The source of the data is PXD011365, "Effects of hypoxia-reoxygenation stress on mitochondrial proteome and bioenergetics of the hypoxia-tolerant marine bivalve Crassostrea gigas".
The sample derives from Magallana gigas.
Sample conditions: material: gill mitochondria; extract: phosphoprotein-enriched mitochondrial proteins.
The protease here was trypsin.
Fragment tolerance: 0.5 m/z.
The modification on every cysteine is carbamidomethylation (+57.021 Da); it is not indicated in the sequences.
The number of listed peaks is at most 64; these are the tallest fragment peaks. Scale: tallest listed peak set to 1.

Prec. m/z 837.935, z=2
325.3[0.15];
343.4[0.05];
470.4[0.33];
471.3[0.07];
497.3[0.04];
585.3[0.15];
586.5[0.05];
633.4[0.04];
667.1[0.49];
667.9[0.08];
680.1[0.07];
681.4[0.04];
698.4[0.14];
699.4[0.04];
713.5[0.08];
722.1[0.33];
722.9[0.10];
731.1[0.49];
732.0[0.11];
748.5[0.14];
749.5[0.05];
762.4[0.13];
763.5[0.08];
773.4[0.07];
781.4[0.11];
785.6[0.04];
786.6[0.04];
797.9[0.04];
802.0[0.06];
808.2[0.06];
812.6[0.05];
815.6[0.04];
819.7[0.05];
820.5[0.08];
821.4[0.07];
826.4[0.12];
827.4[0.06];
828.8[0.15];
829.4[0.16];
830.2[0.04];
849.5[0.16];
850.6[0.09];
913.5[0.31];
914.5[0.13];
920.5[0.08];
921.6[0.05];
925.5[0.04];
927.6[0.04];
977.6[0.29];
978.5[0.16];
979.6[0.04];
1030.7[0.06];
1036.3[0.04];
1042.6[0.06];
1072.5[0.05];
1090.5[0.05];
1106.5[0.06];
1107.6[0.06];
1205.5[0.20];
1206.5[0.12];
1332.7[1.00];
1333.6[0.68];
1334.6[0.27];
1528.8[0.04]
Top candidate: ITQPEEGATYDPLLK
Confidence in the match: 0.99
PTMs: none
Elemental formula: C75H119N17O26
Calculated mass: 1673.8512 Da
Backbone bonds with an ion: 11 of 14
Neutral mass: 1673.855 Da
Ion assignments: 1332.7 [y12] | 1333.6 [y12 isotope] | 731.1 [y13++] | 667.1 [y12++] | 470.4 [y4] | 722.1 [y13-H2O++] | 977.6 [y9] | 1205.5 [b11] | 978.5 [y9 isotope] | 849.5 [y7] | 585.3 [y5] | 828.8 [precursor-H2O++] | 325.3 [b3-H2O] | 748.5 [y6] | 698.4 [b6] | 826.4 [b8] | 1206.5 [b11 isotope] | 781.4 [y14++] | 850.6 [y7 isotope] | 920.5 [y8] | 471.3 [y4 isotope] | 827.4 [b8 isotope] | 1106.5 [y10] | 1090.5 [b10] | 1072.5 [b10-H2O] | 749.5 [y6 isotope] | 921.6 [y8 isotope] | 343.4 [b3] | 586.5 [y5 isotope] | 1528.8 [b14] | 927.6 [b9] | 699.4 [b6 isotope] | 681.4 [b6-NH3]